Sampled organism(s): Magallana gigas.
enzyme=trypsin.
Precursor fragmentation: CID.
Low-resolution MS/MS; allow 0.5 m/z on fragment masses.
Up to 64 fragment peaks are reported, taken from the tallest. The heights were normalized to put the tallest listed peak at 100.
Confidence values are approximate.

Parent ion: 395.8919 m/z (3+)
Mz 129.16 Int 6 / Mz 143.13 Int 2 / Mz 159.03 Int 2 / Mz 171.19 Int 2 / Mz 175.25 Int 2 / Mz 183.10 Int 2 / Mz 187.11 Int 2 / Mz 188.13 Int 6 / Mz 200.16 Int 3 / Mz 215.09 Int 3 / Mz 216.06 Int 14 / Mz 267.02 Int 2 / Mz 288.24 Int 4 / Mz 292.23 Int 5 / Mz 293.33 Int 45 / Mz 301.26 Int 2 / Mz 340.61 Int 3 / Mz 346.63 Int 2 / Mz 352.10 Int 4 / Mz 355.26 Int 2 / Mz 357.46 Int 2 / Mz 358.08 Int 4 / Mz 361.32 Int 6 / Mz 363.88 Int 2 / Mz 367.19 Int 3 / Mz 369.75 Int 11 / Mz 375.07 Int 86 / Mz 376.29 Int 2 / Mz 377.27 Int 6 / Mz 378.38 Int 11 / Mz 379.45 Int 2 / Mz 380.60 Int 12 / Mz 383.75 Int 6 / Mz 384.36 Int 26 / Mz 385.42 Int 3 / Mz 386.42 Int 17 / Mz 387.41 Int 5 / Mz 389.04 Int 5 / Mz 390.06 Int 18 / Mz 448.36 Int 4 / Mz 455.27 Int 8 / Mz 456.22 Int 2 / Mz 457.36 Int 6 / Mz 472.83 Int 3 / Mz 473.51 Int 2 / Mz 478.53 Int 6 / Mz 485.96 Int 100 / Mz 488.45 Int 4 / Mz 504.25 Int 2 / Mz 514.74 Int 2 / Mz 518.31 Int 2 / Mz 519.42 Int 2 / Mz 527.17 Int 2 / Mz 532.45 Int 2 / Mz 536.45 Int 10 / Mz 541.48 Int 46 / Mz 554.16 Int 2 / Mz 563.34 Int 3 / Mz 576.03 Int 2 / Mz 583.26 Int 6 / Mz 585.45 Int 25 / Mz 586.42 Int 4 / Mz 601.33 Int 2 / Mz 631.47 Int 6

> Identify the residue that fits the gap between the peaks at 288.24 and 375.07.
The gap equals 86.83 and corresponds to serine (S), which has a residue mass of 87.03.

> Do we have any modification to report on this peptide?
Negative.

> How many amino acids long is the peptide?
The peptide has 11 residues.

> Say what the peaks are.
288.24,y2
375.07,y3
585.45,y5
293.33,y5^2
485.96,y9^2
536.45,y10^2
216.06,b2
601.33,b6
390.06,precursor-18^3
586.42,y5+i

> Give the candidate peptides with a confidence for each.
NTGEAKPISLR, probability 99%

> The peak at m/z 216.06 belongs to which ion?
Assignment for m/z 216.06: b2, i.e. the first 2 residues (NT), charge 1+.

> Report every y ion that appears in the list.
y2, y3, y5, y9 and y10.

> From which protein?
Sushi, von Willebrand factor type A, EGF and pentraxin domain-containing protein 1 (A0A8W8JNR8), residues 445 to 455; it is shared, with other genes numbering 2.